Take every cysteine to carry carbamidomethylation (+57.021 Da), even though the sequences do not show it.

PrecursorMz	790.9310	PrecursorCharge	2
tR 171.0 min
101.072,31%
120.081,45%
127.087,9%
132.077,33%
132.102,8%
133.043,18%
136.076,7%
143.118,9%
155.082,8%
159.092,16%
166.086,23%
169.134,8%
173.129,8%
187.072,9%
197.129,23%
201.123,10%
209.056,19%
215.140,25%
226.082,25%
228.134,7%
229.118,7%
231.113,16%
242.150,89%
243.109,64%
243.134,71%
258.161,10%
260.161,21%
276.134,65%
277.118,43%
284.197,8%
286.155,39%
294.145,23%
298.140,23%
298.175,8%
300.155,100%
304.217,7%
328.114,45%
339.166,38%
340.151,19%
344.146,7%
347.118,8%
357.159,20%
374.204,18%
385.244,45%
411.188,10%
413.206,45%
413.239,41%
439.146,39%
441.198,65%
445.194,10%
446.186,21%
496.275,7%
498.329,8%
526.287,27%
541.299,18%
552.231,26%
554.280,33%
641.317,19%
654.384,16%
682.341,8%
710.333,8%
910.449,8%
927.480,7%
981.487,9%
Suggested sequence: LEGLIQPDDLINQL
Assignment confidence: 99%
Not ruled out: none close
Modifications: none; Molecular formula: C70H117N17O24; Theoretical neutral mass: 1579.8457 Da; Backbone bonds with an ion: 8 of 13; Protein match: FAS-associated factor 2 (FAF2, Q96CS3); Residues: 249-262; Protein's organism: Homo sapiens; Neutral mass: 1579.847 Da; Cleavage: one end was not made by the enzyme; Stretches of unproven order: L1-E2, I5-Q6, P7-D9
Interpreted peaks: Imm-Q at 101.072 | y1 at 132.102 | a2 at 215.140 | y2-H2O at 242.150 | b2 at 243.134 | y2 at 260.161 | internal-GLI at 284.197 | b3 at 300.155 | internal-PDD at 328.114 | internal-DDL at 344.146 | y3 at 374.204 | a4 at 385.244 | b4 at 413.239 | internal-PDDL at 441.198 | internal-PDDLI at 554.280 | b6 at 654.384 | y8-NH3 at 910.449 | y8 at 927.480 | b9 at 981.487

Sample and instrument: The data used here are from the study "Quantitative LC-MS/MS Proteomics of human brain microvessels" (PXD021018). The sample comes from Homo sapiens. Sample conditions: material: brain microvessels; extract: tryptic peptides (FASP). Cleaved with trypsin. Acquired on Q Exactive HF with HCD.